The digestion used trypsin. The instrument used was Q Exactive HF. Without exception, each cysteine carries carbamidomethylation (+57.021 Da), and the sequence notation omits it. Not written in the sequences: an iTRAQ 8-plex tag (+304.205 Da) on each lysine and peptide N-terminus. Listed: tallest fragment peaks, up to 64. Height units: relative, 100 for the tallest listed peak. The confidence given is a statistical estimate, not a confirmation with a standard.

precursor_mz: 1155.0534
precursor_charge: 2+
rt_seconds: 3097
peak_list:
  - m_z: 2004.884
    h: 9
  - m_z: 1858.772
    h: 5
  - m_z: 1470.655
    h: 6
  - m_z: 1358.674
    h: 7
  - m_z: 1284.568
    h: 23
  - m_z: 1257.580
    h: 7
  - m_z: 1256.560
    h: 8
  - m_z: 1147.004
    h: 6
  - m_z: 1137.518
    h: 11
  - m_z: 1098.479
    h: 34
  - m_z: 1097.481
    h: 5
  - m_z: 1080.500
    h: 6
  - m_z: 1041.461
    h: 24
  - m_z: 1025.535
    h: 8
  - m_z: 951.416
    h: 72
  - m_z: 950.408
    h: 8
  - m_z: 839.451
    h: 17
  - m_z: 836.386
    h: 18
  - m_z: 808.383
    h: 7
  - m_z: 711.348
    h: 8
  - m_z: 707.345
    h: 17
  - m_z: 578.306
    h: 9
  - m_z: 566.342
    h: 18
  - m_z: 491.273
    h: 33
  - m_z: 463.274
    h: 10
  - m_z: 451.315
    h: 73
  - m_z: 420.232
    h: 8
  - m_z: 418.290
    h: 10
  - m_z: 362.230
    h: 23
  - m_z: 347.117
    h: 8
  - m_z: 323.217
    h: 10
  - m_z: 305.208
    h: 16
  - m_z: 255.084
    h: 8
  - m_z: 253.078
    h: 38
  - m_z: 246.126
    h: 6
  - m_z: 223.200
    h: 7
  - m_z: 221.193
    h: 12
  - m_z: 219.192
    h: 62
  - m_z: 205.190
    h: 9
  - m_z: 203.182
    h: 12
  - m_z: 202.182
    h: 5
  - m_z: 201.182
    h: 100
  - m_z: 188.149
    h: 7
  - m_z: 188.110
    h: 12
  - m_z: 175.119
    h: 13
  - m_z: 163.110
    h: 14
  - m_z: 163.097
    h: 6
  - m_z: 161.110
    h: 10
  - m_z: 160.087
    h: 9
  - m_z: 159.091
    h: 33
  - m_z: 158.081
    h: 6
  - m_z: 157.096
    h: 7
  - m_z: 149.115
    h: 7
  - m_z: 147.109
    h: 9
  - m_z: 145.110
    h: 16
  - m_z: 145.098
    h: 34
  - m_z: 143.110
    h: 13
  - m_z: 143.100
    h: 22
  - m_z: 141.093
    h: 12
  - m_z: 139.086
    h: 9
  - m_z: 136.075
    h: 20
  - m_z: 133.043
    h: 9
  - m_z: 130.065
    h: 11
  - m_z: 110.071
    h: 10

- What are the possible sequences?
  GESEEDFWWCIDK
Match probability: 0.99

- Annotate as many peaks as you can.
  imm C(cam) = 133.043, imm W = 159.091, intact tag = 305.208, b1 = 362.230, y1 = 451.315, a2 = 463.274, b2 = 491.273, y2 = 566.342, b3 = 578.306, b4 = 707.345, b5 = 836.386, y4 = 839.451, b6 = 951.416, y5 = 1025.535, b7 = 1098.479, a8 = 1256.560, b8 = 1284.568, y7 = 1358.674, b9 = 1470.655, b12 = 1858.772

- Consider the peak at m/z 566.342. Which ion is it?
  m/z 566.342 = y2; the last 2 residues (DK), charge 1+.

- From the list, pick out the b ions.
  b1, b2, b3, b4, b5, b6, b7, b8, b9 and b12.

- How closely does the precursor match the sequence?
  Calculated m/z 1155.0539 implies an error of -0.4 ppm.

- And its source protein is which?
  Adenosylhomocysteinase (C7M84_010894, A0A423T3K1), residues 144 to 156.